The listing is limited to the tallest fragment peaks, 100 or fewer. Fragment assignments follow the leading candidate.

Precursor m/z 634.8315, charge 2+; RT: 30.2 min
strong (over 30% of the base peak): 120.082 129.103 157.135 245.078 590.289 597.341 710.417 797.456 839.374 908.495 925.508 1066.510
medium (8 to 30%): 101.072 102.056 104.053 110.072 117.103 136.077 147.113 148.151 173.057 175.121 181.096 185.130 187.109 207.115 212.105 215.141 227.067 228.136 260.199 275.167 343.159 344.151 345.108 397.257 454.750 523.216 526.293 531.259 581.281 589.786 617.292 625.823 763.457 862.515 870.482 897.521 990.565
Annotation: y1 (147.113) | y2 (260.199) | y3 (397.257) | y4 (526.293) | y5 (597.341) | y6 (710.417) | y7 (797.456) | y8 (925.508) | b2 (245.078) | b3 (344.151) | y1-H2O (129.103) | y8-NH3 (908.495) | y8-NH3++ (454.750) | b2-H2O (227.067) | a1 (102.056) | p-H2O++ (625.823) | IA-CO internal (157.135) | IA internal (185.130) | VQ internal (228.136) | imm Q (101.072) | imm H (110.072)
Putative peptide: EDVQSIAEHLK (99%)
Mods: none | Precursor error: +6.0 ppm | Matched intensity: 55% | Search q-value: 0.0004 | Source protein: Cell division protein SepF (sepF, A0A1M6CFT1) | Neutral mass: 1267.648 Da | Cleavage: one end was not made by the enzyme

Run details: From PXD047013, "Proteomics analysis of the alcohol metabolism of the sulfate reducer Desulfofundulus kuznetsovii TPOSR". This one is from Desulfofundulus sp. TPOSR. Sample conditions: strain: TPOSR (DSM 110707); genome: GCF_011393055.1; material: cells; time: mid-exponential phase. The sample was digested using trypsin. Recorded with HCD fragmentation (instrument: Orbitrap Exploris 480).